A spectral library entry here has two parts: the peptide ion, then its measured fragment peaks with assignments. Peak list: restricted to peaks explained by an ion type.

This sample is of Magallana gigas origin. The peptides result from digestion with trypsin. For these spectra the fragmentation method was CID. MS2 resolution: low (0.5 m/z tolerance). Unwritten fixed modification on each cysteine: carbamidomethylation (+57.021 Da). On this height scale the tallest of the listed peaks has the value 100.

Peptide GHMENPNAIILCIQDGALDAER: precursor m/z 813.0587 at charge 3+
375.23 15 y3
482.86 13 b9^2
490.16 45 y4
539.31 30 b10^2
595.94 14 b11^2
603.29 27 y5
604.27 12 y5 iso1
674.30 13 y6
675.90 44 b12^2
731.34 50 y7
732.51 51 b13^2
737.67 13 y13^2
796.54 43 b14^2
846.37 32 y8
847.42 15 y8 iso1
854.04 42 b15^2
918.14 56 b17^2
964.38 21 b9
965.47 25 b18-H2O^2
974.48 100 y9
975.45 70 y9 iso1
1032.13 71 b19^2
1087.44 15 y10
1132.14 31 b21^2
1247.51 17 y11
Confidence: high

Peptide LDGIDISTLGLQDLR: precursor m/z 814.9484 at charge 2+
288.32 13 y2
371.37 6 a4
399.34 6 b4
403.36 6 y3
496.30 6 b5-H2O
514.28 15 b5
531.34 18 y4
599.44 9 a6
609.40 6 b6-H2O
627.36 18 b6
644.48 14 y5
701.48 100 y6
702.49 23 y6 iso1
787.55 5 a8
797.56 24 y7-NH3 or b8-H2O
910.58 12 b9-H2O
911.60 6 b9-H2O iso1
915.58 26 y8
916.63 10 y8 iso1
928.53 19 b9
929.55 8 b9 iso1
985.54 9 b10
1002.57 90 y9
1003.55 29 y9 iso1
1098.68 9 b11
1115.59 20 y10
1116.65 7 y10 iso1
1230.69 32 y11
1231.72 13 y11 iso1
1341.68 7 b13
Confidence: high

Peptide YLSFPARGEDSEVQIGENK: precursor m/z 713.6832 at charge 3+
249.24 8 a2
277.23 5 b2
447.36 4 y4
668.06 4 b12-H2O^2
677.01 4 b12^2
688.43 5 y6
689.41 1 y6 iso1
781.59 3 b14-H2O^2
787.51 5 y7
788.60 1 y7 iso1
790.67 4 b14^2
814.96 16 y15^2
838.05 3 b15-H2O^2
847.17 7 b15^2
888.76 11 y16^2
932.24 100 y17^2
Confidence: high

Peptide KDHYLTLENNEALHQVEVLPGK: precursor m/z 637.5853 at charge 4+
301.28 26 y3
436.47 35 b7^2
500.93 48 b8^2
595.81 38 y11^2
657.48 22 b5
660.57 33 y12^2
679.58 29 b11^2
717.58 43 y13^2
741.51 29 y7
774.60 100 y14^2
839.15 77 y15^2
Confidence: high

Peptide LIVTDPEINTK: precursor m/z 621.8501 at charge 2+
199.14 16 a2
227.20 26 b2
326.37 12 b3
362.29 6 y3
427.31 11 b4
428.41 3 b4 iso1
475.29 2 y4
508.85 56 y9^2
542.32 42 b5
543.31 10 b5 iso1
604.41 9 y5
612.71 33 prec-H2O^2
701.44 72 y6
702.44 15 y6 iso1
816.38 34 y7
817.39 8 y7 iso1
881.52 8 b8
882.52 5 b8 iso1
917.47 66 y8
918.52 20 y8 iso1
995.58 3 b9
1016.52 100 y9
1017.52 47 y9 iso1
Confidence: high